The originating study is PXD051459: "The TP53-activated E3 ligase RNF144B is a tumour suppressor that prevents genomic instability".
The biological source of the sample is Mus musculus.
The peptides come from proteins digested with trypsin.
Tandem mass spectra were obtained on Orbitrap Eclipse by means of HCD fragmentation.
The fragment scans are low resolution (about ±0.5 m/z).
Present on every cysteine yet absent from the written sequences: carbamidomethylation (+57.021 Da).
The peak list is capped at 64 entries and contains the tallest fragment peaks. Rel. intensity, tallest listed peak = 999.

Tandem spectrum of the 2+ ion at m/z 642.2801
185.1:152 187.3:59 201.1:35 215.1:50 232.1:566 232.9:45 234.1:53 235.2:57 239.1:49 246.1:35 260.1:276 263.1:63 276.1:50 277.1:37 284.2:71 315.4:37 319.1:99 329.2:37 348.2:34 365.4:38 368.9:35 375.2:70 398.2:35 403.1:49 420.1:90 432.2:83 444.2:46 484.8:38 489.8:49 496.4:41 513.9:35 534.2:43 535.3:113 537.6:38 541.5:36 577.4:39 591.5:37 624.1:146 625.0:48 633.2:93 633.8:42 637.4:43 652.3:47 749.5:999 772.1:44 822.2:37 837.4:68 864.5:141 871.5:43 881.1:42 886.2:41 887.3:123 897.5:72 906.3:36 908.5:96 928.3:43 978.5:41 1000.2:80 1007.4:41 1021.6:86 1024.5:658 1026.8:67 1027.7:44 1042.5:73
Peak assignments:
m/z 319.1: y3+ +GSR
m/z 432.2: y4+ +I
m/z 652.3: y6+ +GY
m/z 749.5: y7+ +P
m/z 864.5: y8+ +D
m/z 1024.5: y9+ +C
m/z 260.1: b2+ +CV
m/z 420.1: b3+ +C
m/z 535.3: b4+ +D
m/z 577.4: y5-H2O+
m/z 1007.4: y9-NH3+
m/z 232.1: a2+
m/z 633.2: prec-H2O++
Peptide: CVCDPGYIGSR - 0.99
Precursor mass error: +1.7 ppm
Matched intensity: 54%
From protein: Laminin subunit beta-1 (Lamb1, P02469)
Neutral mass: 1282.546 Da
Residues the ladder does not order: C1-V2, G6-Y7, G9-R11